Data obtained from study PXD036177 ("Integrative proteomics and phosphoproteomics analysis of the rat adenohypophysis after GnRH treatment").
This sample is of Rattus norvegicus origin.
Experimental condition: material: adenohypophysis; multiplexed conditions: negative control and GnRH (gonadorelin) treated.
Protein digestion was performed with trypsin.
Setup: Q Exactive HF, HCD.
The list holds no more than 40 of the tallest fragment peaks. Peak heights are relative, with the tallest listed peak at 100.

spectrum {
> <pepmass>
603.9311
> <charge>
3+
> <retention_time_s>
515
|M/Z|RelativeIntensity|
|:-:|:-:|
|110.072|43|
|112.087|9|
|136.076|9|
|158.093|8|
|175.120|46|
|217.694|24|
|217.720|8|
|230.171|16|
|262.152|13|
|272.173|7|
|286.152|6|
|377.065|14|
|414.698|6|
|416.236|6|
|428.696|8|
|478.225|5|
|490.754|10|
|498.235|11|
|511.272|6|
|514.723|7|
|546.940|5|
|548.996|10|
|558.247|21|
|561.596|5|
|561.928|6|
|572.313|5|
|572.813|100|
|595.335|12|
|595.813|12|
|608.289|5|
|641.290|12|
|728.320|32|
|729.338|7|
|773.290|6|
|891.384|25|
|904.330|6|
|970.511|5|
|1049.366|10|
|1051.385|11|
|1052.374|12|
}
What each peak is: 175.12: y1, 262.15: y2, 478.23: y4, 641.29: y5, 728.32: y6, 891.38: y7, 514.72: y8++, 558.25: y9++, 158.09: y1-NH3, 110.07: immonium H, 112.09: immonium R-NH3, 136.08: immonium Y, 230.17: tag ion
Call: [TMT6plex]-M[Oxidation]M[Oxidation]NGSHYSYSESR
How sure: high, 99%
Modifications: a TMT 6/10/11-plex tag on the N-terminus, oxidation on M1 and oxidation on M2
Precursor error: +3.0 ppm
Intensity explained: 43%
Bond coverage: 8 of 12
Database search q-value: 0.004
Protein match: Parkinson disease protein 7 homolog (Park7, O88767)
Location: 133-145
Taxon: Rattus norvegicus
Observed mass: 1808.771 Da